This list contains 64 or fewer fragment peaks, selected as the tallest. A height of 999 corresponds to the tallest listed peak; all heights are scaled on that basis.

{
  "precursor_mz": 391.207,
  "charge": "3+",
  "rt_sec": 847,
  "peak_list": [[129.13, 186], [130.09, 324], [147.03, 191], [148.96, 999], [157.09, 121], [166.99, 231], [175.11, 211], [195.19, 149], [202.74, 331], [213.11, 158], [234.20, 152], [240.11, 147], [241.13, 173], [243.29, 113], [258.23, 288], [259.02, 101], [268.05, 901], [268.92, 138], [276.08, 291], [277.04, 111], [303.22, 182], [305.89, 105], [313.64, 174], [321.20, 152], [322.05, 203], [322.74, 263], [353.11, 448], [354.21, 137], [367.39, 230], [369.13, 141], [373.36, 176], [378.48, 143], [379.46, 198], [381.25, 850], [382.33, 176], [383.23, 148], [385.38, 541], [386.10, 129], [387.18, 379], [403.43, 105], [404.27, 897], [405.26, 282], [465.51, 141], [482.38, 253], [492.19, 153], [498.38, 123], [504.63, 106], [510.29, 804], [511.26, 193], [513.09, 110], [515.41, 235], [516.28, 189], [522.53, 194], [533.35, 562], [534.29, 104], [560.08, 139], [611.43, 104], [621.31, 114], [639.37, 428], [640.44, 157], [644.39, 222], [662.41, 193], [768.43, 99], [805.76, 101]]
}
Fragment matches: 147.03 is y1+; 303.22 is y2+; 404.27 is y3+; 202.74 is y3++; 533.35 is y4+; 662.41 is y5+; 268.05 is b2+; 381.25 is b3+; 510.29 is b4+; 639.37 is b5+; 768.43 is b6+; 129.13 is y1-H2O+; 130.09 is y1-NH3+; 621.31 is b5-H2O+; 353.11 is a3+; 385.38 is precursor-H2O+++; 382.33 is b3+ iso1; 405.26 is y3+ iso1; 511.26 is b4+ iso1; 534.29 is y4+ iso1; 640.44 is b5+ iso1
First choice: [-17.0265]-QRLEEETRK
How sure: very strong
PTMs: cyclisation to pyroglutamate on the N-terminus
Molecular formula: C48H82N16O18
Matched intensity: 49%
Bonds covered: 7 of 8
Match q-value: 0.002
From protein: Peripherin (Prph, P15331)
Order not shown by the fragments: Q1-R2

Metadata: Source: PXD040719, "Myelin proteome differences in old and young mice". Sample: Mus musculus. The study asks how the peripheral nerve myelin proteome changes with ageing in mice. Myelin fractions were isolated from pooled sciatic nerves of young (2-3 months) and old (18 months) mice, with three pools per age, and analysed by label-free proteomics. Digest: trypsin. Recorded with HCD fragmentation (instrument: Orbitrap Fusion Lumos). Fragment m/z values are accurate only to about 0.5.